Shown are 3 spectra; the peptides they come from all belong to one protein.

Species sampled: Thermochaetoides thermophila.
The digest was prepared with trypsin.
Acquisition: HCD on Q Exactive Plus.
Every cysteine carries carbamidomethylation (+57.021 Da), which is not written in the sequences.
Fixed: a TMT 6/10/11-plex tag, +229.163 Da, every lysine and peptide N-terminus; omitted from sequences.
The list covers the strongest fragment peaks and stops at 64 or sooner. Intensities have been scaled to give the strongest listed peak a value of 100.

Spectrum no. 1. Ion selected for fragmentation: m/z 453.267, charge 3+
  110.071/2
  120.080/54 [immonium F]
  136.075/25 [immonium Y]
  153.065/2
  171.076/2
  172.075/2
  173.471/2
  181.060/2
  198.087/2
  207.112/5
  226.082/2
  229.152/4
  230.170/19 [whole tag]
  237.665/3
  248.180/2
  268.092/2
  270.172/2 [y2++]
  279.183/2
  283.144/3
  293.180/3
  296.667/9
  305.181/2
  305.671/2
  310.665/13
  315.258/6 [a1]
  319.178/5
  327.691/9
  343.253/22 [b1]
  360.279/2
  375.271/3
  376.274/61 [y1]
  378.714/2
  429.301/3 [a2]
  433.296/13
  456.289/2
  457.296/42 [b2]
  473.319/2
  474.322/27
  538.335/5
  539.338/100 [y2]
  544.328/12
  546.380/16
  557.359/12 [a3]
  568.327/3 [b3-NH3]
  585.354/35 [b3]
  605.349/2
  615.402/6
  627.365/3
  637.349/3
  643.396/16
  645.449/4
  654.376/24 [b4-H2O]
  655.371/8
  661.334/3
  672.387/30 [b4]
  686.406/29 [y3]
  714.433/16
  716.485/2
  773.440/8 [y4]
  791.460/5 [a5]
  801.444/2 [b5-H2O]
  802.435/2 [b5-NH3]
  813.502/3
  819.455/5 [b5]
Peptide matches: {"LNQSFYK": "almost certain, 99%"}

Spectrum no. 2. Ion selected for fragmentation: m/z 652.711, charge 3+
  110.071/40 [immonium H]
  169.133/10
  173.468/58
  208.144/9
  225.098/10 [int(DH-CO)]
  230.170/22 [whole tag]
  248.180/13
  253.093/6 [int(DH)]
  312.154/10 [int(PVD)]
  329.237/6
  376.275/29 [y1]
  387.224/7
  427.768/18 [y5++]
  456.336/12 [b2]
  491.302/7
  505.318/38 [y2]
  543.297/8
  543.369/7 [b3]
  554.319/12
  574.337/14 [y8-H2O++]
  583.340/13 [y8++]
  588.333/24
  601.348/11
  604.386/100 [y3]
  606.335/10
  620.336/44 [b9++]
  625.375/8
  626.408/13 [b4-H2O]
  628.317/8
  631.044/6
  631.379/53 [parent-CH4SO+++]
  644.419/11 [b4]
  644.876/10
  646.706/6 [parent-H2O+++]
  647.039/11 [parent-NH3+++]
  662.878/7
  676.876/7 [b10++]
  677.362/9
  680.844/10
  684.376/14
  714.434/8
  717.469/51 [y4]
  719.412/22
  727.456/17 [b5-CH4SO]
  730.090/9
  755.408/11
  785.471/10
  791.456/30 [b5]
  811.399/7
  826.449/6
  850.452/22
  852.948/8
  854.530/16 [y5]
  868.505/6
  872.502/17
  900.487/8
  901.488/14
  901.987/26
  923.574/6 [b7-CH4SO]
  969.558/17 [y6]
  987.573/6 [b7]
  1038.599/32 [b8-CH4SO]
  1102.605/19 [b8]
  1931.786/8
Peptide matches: {"LISTM[+15.9949]PVDHLVEK": "almost certain, 99%"}

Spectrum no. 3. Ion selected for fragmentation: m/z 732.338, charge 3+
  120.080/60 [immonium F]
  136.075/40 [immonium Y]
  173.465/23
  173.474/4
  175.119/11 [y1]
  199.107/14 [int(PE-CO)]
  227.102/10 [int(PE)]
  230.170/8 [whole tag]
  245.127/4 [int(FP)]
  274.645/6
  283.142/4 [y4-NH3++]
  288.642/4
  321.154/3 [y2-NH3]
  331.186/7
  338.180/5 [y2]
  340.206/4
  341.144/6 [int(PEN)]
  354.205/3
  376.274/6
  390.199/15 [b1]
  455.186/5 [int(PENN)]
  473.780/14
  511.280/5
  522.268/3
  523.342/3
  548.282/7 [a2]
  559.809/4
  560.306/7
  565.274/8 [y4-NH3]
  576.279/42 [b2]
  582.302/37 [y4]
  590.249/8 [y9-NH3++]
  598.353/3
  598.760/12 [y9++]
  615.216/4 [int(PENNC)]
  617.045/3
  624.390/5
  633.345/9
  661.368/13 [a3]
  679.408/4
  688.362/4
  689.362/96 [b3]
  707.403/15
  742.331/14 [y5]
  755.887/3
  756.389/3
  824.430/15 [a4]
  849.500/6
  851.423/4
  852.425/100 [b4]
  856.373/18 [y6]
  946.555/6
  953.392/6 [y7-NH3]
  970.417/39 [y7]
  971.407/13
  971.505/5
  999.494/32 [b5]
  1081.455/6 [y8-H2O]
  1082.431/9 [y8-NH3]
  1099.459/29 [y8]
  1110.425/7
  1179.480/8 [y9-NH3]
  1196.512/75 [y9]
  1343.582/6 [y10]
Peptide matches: {"CWLYFPENNCPFYR": "almost certain, 99%"}

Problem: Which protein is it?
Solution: UDP-galactopyranose mutase-like protein (CTHT_0002740, G0RZF1, Chaetomium thermophilum).

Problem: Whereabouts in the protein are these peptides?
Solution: LISTMPVDHLVEK (263-275), CWLYFPENNCPFYR (312-325), LNQSFYK (495-501).

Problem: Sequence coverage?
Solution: Residues covered: 34; residues in the protein: 515; coverage: 7%.